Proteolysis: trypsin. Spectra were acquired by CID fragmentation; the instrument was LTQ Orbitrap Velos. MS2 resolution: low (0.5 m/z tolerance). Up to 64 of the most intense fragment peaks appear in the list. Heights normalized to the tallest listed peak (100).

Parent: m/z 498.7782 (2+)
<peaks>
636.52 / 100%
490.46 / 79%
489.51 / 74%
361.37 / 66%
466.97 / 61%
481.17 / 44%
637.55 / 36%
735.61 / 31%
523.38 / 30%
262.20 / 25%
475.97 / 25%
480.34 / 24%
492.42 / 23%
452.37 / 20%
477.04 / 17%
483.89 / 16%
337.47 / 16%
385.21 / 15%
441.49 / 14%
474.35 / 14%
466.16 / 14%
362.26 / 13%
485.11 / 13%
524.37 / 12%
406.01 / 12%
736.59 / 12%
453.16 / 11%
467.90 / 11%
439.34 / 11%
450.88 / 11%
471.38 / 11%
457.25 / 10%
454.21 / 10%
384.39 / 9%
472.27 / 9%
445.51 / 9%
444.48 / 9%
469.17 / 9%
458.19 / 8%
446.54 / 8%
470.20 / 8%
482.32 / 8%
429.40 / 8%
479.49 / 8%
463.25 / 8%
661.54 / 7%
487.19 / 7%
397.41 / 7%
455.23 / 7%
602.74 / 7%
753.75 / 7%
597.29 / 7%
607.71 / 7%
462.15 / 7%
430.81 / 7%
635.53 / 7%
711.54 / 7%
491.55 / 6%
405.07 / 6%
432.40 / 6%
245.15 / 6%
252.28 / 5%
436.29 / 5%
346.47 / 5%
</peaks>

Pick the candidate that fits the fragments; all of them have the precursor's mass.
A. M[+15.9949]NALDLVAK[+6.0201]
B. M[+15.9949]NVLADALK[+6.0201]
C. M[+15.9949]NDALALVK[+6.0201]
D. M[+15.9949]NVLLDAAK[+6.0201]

M[+15.9949]NVLADALK[+6.0201], option B.

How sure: very high, 98%
Fragment annotation: 245.15: b2-NH3; 262.20: b2; 337.47: y3; 361.37: b3; 362.26: b3 isotope; 452.37: y4; 474.35: b4; 523.38: y5; 524.37: y5 isotope; 636.52: y6; 637.55: y6 isotope; 735.61: y7; 736.59: y7 isotope